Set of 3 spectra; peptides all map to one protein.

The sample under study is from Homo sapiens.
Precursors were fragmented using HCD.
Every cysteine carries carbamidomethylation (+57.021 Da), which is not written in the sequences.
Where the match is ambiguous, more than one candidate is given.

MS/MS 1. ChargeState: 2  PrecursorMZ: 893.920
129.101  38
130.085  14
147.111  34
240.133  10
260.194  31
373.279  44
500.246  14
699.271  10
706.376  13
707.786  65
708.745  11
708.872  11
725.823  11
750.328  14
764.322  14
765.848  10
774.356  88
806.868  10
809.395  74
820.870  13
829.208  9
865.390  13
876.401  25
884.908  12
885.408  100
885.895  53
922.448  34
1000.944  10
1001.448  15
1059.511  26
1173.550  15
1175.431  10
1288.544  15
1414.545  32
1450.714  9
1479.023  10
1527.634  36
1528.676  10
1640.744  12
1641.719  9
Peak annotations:
147.111	y1
260.194	y2
373.279	y3
706.376	y6
922.448	y8
1059.511	y9
1173.550	y10
725.823	y12 2+
774.356	y13 2+
240.133	b2
500.246	b4
865.390	b7
1414.545	b12
707.786	b12 2+
1527.634	b13
764.322	b13 2+
1640.744	b14
820.870	b14 2+
129.101	y1-H2O
130.085	y1-NH3
765.848	y13-NH3 2+
699.271	b12-NH3 2+
884.908	prec-H2O 2+
885.408	prec-NH3 2+
Best match: [-17.0265]-QKPYNNHSEMSDLLK, probability 0.99

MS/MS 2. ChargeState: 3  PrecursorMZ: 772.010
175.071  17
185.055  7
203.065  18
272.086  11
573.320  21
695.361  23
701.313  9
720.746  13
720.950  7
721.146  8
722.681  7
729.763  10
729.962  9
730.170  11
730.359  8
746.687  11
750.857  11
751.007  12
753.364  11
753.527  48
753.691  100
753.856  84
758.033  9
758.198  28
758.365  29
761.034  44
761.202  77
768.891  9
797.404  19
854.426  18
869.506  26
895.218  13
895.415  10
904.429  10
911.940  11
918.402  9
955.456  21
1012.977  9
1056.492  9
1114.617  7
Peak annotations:
573.320	y5
869.506	y8
1114.617	y11
695.361	y14 2+
768.891	y15 2+
797.404	y16 2+
854.426	y17 2+
911.940	y18 2+
955.456	y19 2+
1012.977	y20 2+
1056.492	y21 2+
203.065	b2
185.055	b2-H2O
272.086	b3-H2O
175.071	a2
Best match: DSSDSDNGFSSTGSTPAKPTVEK, probability 0.99

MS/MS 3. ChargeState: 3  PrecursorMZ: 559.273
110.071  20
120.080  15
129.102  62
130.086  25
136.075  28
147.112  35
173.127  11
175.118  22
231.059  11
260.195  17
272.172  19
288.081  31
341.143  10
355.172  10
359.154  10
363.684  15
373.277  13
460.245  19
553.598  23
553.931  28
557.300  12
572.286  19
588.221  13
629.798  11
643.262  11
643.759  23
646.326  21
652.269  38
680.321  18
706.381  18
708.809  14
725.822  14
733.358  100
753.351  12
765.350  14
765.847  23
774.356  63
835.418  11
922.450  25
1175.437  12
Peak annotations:
147.112	y1
260.195	y2
373.277	y3
706.381	y6
835.418	y7
922.450	y8
725.822	y12 2+
774.356	y13 2+
652.269	b11 2+
708.809	b12 2+
765.350	b13 2+
129.102	y1-H2O
130.086	y1-NH3
765.847	y13-NH3 2+
643.262	b11-H2O 2+
643.759	b11-NH3 2+
553.598	prec-NH3 3+
110.071	immonium H
136.075	immonium Y
553.931	prec-NH3 3+ 13C
Best match: KPYNNHSEMSDLLK, probability 0.99

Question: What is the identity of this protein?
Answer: m7GpppN-mRNA hydrolase (DCP2, Q8IU60).

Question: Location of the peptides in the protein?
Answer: DSSDSDNGFSSTGSTPAKPTVEK (245-267), QKPYNNHSEMSDLLK (298-312), KPYNNHSEMSDLLK (299-312).

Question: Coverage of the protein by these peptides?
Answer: Together they cover 38 out of 420 residues (9%).